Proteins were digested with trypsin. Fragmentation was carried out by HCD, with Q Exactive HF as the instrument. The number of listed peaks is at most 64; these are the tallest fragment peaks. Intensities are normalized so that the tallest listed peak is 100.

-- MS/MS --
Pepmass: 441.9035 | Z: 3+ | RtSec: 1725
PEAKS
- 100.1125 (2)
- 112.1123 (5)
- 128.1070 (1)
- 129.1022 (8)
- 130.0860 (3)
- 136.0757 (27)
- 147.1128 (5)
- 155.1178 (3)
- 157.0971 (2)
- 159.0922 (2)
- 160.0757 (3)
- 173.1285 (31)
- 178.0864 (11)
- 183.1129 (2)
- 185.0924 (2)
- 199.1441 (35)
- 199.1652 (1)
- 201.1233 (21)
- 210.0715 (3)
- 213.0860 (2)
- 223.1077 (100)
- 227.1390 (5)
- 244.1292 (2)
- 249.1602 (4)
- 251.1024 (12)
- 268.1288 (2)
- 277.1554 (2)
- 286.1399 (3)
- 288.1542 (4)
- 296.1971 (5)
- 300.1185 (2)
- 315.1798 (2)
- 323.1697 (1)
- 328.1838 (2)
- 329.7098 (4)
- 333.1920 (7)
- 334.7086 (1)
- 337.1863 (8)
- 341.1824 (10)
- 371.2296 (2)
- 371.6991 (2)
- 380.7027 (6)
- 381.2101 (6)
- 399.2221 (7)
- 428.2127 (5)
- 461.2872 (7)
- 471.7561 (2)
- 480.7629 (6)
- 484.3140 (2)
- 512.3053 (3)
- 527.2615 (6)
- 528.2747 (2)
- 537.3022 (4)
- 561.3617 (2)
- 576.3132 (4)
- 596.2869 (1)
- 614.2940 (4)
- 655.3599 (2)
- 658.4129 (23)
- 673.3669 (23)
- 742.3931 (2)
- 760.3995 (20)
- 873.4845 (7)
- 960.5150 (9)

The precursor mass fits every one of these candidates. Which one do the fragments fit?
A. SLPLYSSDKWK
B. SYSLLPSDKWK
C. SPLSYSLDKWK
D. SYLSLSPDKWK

D, i.e. SYLSLSPDKWK. Counting the matched b and y ions gives 5 for A, 9 for B, 5 for C and 13 for D.

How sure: 99%
Explained peaks: 147.1128: y1, 333.1920: y2, 461.2872: y3, 576.3132: y4, 673.3669: y5, 337.1863: y5++, 760.3995: y6, 380.7027: y6++, 873.4845: y7, 960.5150: y8, 480.7629: y8++, 537.3022: y9++, 251.1024: b2, 129.1022: y1-H2O, 130.0860: y1-NH3, 315.1798: y2-H2O, 655.3599: y5-H2O, 328.1838: y5-H2O++, 742.3931: y6-H2O, 371.6991: y6-H2O++, 471.7561: y8-H2O++, 223.1077: a2, 157.0971: int SP-CO, 173.1285: int LS-CO, 183.1129: int LS-H2O, 185.0924: int SP, 201.1233: int LS, 213.0860: int PD, 244.1292: int DK, 249.1602: int YL-CO, 277.1554: int YL, 288.1542: int SLS, 300.1185: int SPD, 341.1824: int PDK, 428.2127: int SPDK, 527.2615: int PDKW, 136.0757: imm(Y), 159.0922: imm(W)